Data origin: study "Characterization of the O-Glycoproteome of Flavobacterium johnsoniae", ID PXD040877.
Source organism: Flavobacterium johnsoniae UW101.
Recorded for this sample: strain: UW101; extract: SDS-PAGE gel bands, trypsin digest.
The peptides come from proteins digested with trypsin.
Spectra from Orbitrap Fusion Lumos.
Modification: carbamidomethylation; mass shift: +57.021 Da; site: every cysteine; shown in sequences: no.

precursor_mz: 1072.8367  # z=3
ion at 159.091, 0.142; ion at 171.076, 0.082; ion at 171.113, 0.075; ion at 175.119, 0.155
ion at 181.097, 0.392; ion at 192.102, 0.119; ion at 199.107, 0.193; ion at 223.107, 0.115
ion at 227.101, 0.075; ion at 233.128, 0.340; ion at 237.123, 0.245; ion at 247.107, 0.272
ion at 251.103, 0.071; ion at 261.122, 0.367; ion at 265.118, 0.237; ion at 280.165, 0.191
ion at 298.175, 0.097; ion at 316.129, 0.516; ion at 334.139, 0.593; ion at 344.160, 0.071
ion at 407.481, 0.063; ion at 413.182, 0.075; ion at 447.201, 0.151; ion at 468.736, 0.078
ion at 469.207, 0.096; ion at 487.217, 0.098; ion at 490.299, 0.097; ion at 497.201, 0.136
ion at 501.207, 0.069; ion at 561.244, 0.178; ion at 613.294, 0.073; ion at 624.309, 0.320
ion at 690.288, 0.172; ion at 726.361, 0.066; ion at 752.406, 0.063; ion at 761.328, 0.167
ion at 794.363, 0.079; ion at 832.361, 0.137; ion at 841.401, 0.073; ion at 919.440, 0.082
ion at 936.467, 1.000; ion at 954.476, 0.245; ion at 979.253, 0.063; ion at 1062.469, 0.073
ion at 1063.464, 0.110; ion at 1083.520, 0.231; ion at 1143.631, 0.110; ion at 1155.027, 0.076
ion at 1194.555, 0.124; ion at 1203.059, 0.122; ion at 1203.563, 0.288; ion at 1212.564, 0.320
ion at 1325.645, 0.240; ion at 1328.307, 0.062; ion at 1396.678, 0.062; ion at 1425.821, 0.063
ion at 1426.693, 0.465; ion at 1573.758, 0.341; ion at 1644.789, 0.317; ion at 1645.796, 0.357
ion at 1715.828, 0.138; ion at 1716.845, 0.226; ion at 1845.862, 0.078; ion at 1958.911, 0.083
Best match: YTSYPTVPYWNEAAFTIEEW(ox)KSSFQR - high, 90%
Modified residues: oxidation on W20; Chemical formula: C151H206N34O45; Calculated monoisotopic mass: 3215.4876 Da; Protein: Coproporphyrinogen-III oxidase (Fjoh_2542, A5FGU6); Species: Flavobacterium johnsoniae; Measured neutral mass: 3215.488 Da
Interpreted peaks:
- y1, 175.119
- y5, 624.309
- y6, 752.406
- y7, 954.476
- y8, 1083.520
- y9, 1212.564
- y10, 1325.645
- y11, 1426.693
- y12, 1573.758
- y13, 1644.789
- y14, 1715.828
- y16, 1958.911
- y19 2+, 1203.059
- b2, 265.118
- y7-H2O, 936.467
- y7-H2O 2+, 468.736
- y9-H2O, 1194.555
- b2-H2O, 247.107
- b3-H2O, 334.139
- b4-H2O, 497.201
- b7-H2O, 794.363
- a2, 237.123
- internal PT-CO, 171.113
- internal PT-H2O, 181.097
- internal PT, 199.107
- internal SY-CO, 223.107
- internal YP-CO, 233.128
- internal SY, 251.103
- internal YP, 261.122
- internal PTV-H2O, 280.165
- internal PTV, 298.175
- internal PYW, 447.201
- internal WNEA, 501.207
- internal PYWN, 561.244
- internal PYWNE, 690.288
- internal PYWNEA, 761.328
- imm W, 159.091
- y19 2+ isotope, 1203.563
- y13 isotope, 1645.796
- y14 isotope, 1716.845